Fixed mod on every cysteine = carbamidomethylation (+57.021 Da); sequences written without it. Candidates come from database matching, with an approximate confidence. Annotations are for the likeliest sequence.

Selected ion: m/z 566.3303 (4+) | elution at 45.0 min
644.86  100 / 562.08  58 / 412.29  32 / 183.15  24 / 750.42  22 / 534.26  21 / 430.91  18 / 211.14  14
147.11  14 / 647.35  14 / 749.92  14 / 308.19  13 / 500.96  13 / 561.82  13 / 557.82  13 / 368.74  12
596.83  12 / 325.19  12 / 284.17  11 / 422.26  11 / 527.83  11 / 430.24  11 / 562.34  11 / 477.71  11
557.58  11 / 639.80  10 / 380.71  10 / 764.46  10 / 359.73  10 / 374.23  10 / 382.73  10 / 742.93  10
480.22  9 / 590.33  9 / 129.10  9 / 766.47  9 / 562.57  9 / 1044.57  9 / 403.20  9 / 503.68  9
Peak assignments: 147.11 y1+ | 284.17 y2+ | 534.26 y4+ | 647.35 y5+ | 380.71 y6++ | 1044.57 y9+ | 644.86 y11++ | 430.24 y11+++ | 749.92 y13++ | 412.29 b4+ | 764.46 b8+ | 382.73 b8++ | 129.10 y1-H2O+ | 422.26 b9-H2O++ | 742.93 b15-H2O++ | 561.82 precursor-H2O++++ | 562.08 precursor-NH3++++ | 183.15 int. IP-CO | 211.14 int. IP | 308.19 int. PLP | 325.19 int. GIPG | 562.34 precursor-NH3++++ isotope | 750.42 y13++ isotope
First choice: KLGIPGPTPLPFLGNILSYHK
Certainty: 0.90
PTMs: none
Formula: C109H172N26O26
Calculated mass: 2261.2936 Da
Precursor mass error: -0.7 ppm
Share of listed intensity explained: 71%
Backbone bonds with an ion: 9 of 20
Species: Homo sapiens
Stretches of unproven order: K1-I4, P5-T8, P9-L10, P11-F12, L13-N15, S18-Y19

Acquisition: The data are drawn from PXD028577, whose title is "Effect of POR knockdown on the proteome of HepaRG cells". The biological material was derived from Homo sapiens. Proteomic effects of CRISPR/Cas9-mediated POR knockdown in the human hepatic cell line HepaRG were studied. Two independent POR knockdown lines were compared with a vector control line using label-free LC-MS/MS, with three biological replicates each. Sample details: strain: HepaRG; material: differentiated HepaRG cells; genotype: vector control. Digested with trypsin. Measured on 6550 iFunnel Q-TOF LC/MS.